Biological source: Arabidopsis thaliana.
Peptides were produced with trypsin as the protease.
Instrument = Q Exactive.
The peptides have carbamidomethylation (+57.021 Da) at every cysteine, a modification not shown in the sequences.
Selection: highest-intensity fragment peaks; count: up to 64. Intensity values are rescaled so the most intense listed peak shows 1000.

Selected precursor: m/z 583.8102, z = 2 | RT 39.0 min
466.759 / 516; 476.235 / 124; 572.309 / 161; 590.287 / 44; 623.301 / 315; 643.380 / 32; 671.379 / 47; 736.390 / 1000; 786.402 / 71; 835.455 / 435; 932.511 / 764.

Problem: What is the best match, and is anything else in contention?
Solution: SFPVLFDVDK, probability 0.99

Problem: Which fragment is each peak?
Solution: y8 2+ at 466.76 | y4 at 476.24 | int PVLFD at 572.31 | y5 at 623.30 | int PVLFDV at 671.38 | y6 at 736.39 | y7 at 835.46 | y8 at 932.51

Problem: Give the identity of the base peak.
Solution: What appears at m/z 736.390 is y6, namely the last 6 residues (LFDVDK), charge 1+.

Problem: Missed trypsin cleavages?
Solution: None present.

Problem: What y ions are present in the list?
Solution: y4, y5, y6, y7 and y8.

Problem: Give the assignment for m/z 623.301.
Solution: That's y5 at m/z 623.301, in other words the last 5 residues (FDVDK), charge 1+.